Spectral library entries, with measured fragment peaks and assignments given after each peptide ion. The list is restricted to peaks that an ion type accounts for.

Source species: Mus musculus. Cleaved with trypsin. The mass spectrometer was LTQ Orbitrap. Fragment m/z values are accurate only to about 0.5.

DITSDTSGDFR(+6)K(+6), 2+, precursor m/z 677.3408
229.05 -> 4 "b2"
315.25 -> 3 "y2"
330.26 -> 5 "b3"
399.17 -> 3 "b4-H2O"
411.89 -> 8 "y7^2+"
462.30 -> 53 "y3"
463.30 -> 4 "y3 13C"
469.21 -> 7 "y8^2+"
512.75 -> 24 "y9^2+"
514.09 -> 6 "b5-H2O"
532.19 -> 5 "b5"
554.37 -> 16 "y10-H2O^2+"
563.36 -> 100 "y10^2+"
577.42 -> 5 "y4"
610.93 -> 14 "y11-H2O^2+"
619.83 -> 72 "y11^2+"
633.27 -> 10 "b6"
634.33 -> 20 "y5"
668.52 -> 46 "p-H2O^2+"
721.32 -> 24 "y6"
722.33 -> 3 "y6 13C"
804.40 -> 4 "y7-H2O"
822.45 -> 60 "y7"
823.47 -> 9 "y7 13C"
919.37 -> 3 "y8-H2O"
937.34 -> 19 "y8"
938.46 -> 3 "y8 13C"
1006.39 -> 4 "y9-H2O"
1024.50 -> 23 "y9"
1025.52 -> 4 "y9 13C"
1107.50 -> 3 "y10-H2O"
1125.36 -> 23 "y10"
1126.47 -> 7 "y10 13C"
1201.37 -> 6 "b11"
1202.28 -> 3 "b11 13C"
Confidence: almost certain, 99%